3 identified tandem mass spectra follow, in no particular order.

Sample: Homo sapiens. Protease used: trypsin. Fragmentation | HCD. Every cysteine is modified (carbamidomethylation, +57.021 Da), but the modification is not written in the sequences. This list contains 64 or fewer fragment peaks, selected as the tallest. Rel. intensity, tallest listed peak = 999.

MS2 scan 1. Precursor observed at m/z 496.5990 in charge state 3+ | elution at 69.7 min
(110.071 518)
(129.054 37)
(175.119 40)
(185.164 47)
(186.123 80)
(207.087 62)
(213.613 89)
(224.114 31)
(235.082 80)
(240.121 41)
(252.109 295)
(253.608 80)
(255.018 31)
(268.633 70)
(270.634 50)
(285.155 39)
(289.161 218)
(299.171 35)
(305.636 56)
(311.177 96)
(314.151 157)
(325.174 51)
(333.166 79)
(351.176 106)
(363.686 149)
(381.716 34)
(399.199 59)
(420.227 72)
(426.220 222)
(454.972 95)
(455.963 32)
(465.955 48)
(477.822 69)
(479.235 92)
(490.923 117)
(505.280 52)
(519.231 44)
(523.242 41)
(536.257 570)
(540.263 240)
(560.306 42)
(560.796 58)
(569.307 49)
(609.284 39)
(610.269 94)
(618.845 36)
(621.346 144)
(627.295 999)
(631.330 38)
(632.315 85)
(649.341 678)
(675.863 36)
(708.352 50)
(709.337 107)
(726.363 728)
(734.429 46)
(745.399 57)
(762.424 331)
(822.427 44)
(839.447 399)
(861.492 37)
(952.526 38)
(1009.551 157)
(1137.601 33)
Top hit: HNVQGIIVSNHGGR, secure
Error: -0.1 ppm; Protein match: 2-Hydroxyacid oxidase 2 (HAO2, Q9NYQ3); Residues: 236-249; Protein's organism: Homo sapiens; Observed mass: 1486.775 Da
Peak labels:
m/z 110.071: Imm-H
m/z 175.119: y1
m/z 213.613: y4(2+)
m/z 224.114: a2
m/z 235.082: b2-NH3
m/z 240.121: b4(2+)
m/z 252.109: b2
m/z 268.633: b5(2+)
m/z 270.634: y5(2+)
m/z 285.155: int VQG
m/z 289.161: y3
m/z 299.171: int QGI
m/z 305.636: y6-NH3(2+)
m/z 314.151: y6(2+)
m/z 325.174: b6(2+)
m/z 333.166: b3-H2O
m/z 351.176: b3
m/z 363.686: y7(2+)
m/z 381.716: b7(2+)
m/z 399.199: int NVQG
m/z 420.227: y8(2+)
m/z 426.220: y4
m/z 479.235: b4
m/z 490.923: prec-NH3(3+)
m/z 505.280: y10(2+)
m/z 519.231: b5-NH3
m/z 536.257: b5
m/z 540.263: y5
m/z 560.306: y11-H2O(2+)
m/z 560.796: y11-NH3(2+)
m/z 569.307: y11(2+)
m/z 609.284: y6-H2O
m/z 610.269: y6-NH3
m/z 618.845: y12(2+)
m/z 621.346: a6
m/z 627.295: y6
m/z 631.330: b6-H2O
m/z 632.315: b6-NH3
m/z 649.341: b6
m/z 675.863: y13(2+)
m/z 708.352: y7-H2O
m/z 709.337: y7-NH3
m/z 726.363: y7
m/z 734.429: a7
m/z 745.399: b7-NH3
m/z 762.424: b7
m/z 822.427: y8-NH3
m/z 839.447: y8
m/z 861.492: b8
m/z 952.526: y9
m/z 1009.551: y10
m/z 1137.601: y11

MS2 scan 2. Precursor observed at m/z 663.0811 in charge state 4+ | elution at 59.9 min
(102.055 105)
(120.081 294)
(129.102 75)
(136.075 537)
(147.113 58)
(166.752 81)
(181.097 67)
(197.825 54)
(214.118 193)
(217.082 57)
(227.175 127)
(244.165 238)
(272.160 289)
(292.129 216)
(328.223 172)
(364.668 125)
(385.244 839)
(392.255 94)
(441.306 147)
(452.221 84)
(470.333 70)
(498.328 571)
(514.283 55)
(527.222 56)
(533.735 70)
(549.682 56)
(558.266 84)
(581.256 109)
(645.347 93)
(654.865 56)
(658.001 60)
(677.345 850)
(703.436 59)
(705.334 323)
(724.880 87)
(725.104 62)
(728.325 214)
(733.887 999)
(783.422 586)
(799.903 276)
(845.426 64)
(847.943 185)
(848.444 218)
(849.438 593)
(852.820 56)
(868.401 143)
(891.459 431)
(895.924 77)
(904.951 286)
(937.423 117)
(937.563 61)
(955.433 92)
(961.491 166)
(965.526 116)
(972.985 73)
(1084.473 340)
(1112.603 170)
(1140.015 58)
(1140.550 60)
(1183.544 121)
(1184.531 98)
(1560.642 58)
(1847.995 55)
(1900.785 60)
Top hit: KWDQFYSEVLGRPTTLFETM(ox)GK, secure
Error: +0.3 ppm; Observed mass: 2648.295 Da
Peak labels:
m/z 102.055: Imm-E
m/z 120.081: Imm-F
m/z 129.102: y1-H2O
m/z 136.075: Imm-Y
m/z 147.113: y1
m/z 217.082: int SE
m/z 364.668: y6(2+)
m/z 452.221: y4
m/z 533.735: b8-H2O(2+)
m/z 558.266: b4
m/z 581.256: y5
m/z 645.347: y12-CH4SO(2+)
m/z 677.345: y12(2+)
m/z 705.334: b5
m/z 724.880: y13-H2O(2+)
m/z 728.325: y6
m/z 733.887: y13(2+)
m/z 783.422: y14(2+)
m/z 845.426: b14-H2O(2+)
m/z 847.943: y15(2+)
m/z 848.444: y15(2+) 13C
m/z 868.401: b6
m/z 891.459: y16(2+)
m/z 904.951: b15(2+)
m/z 937.423: b7-H2O
m/z 955.433: b7
m/z 961.491: b16(2+)
m/z 972.985: y17(2+)
m/z 1084.473: b8
m/z 1140.550: y10
m/z 1183.544: b9

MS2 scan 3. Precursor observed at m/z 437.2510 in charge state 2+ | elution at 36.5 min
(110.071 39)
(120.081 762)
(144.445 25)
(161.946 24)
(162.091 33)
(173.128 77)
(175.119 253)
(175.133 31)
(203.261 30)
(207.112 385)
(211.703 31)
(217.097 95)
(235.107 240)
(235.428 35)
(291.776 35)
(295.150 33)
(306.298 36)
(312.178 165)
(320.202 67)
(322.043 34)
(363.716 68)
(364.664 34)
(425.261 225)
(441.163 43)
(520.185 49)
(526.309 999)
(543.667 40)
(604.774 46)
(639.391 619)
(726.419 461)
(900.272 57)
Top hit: FSITLHR, probable; else FSLTIHR, outside chance
Error: +0.7 ppm; Observed mass: 872.487 Da
Peak labels under the best match:
m/z 110.071: Imm-H
m/z 120.081: Imm-F
m/z 175.119: y1
m/z 207.112: a2
m/z 217.097: b2-H2O
m/z 235.107: b2
m/z 295.150: y2-NH3
m/z 312.178: y2
m/z 320.202: y5(2+)
m/z 363.716: y6(2+)
m/z 425.261: y3
m/z 526.309: y4
m/z 639.391: y5
m/z 726.419: y6